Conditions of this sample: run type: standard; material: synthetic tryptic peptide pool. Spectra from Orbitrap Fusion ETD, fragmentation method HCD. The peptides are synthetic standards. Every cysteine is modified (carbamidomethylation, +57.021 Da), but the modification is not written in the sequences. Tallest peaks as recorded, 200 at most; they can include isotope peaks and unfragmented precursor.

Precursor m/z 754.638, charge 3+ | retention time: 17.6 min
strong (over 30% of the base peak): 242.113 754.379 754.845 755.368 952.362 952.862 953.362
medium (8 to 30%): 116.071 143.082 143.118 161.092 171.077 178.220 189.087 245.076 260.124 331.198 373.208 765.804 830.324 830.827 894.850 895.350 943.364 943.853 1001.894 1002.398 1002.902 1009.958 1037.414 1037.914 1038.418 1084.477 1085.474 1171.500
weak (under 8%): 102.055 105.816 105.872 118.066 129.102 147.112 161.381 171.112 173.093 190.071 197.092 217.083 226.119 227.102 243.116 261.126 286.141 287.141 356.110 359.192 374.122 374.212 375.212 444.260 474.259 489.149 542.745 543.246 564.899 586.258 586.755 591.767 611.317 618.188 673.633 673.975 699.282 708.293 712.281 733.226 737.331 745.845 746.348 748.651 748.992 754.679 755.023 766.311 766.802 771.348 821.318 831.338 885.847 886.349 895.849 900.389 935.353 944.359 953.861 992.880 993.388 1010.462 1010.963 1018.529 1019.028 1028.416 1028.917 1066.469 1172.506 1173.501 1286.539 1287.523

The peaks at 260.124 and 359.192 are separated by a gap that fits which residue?
The difference is 99.068, which corresponds to valine (V), residue mass 99.068.

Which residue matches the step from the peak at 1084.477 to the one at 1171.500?
Between the peaks lies a gap of 87.023, matching serine (S), for which the residue mass is 87.032.

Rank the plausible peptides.
STAVDEEDEDSPSECHTPEK
Est. probability: 99%

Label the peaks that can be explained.
147.11 y_1, 373.21 y_3, 474.26 y_4, 611.32 y_5, 771.35 y_6, 900.39 y_7, 1084.48 y_9, 542.75 y_9(2+), 1171.50 y_10, 586.26 y_10(2+), 1286.54 y_11, 708.29 y_12(2+), 765.80 y_13(2+), 830.32 y_14(2+), 952.36 y_16(2+), 1001.89 y_17(2+), 1037.41 y_18(2+), 189.09 b_2, 260.12 b_3, 359.19 b_4, 129.10 y_1-H2O, 1066.47 y_9-H2O, 699.28 y_12-H2O(2+), 821.32 y_14-H2O(2+), 943.36 y_16-H2O(2+), 943.85 y_16-NH3(2+), 992.88 y_17-H2O(2+), 993.39 y_17-NH3(2+), 1028.42 y_18-H2O(2+), 171.08 b_2-H2O, 242.11 b_3-H2O, 161.09 a_2, 331.20 a_4, 143.12 internal-AV-CO, 171.11 internal-AV, 173.09 internal-TA, 217.08 internal-SE, 227.10 internal-PE, 245.08 internal-DE, 286.14 internal-AVD, 356.11 internal-DEE-H2O, 374.12 internal-DEE, 489.15 internal-DEED, 712.28 internal-PSECHT, 102.06 Imm-E, 243.12 b_3-H2O isotope, 261.13 b_3 isotope, 287.14 internal-AVD isotope, 374.21 y_3 isotope, 375.21 y_3 2nd isotope, 543.25 y_9(2+) isotope, 586.76 y_10(2+) isotope, 766.31 y_13(2+) isotope, 766.80 y_13(2+) 2nd isotope, 830.83 y_14(2+) isotope, 831.34 y_14(2+) 2nd isotope, 944.36 y_16-NH3(2+) isotope, 952.86 y_16(2+) isotope, 953.36 y_16(2+) 2nd isotope, 953.86 y_16(2+) 3rd isotope, 1002.40 y_17(2+) isotope, 1002.90 y_17(2+) 2nd isotope, 1028.92 y_18-H2O(2+) isotope, 1037.91 y_18(2+) isotope, 1038.42 y_18(2+) 2nd isotope, 1085.47 y_9 isotope, 1172.51 y_10 isotope, 1173.50 y_10 2nd isotope, 1287.52 y_11 isotope

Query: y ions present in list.
y1, y3, y4, y5, y6, y7, y9, y10, y11, y12, y13, y14, y16, y17 and y18.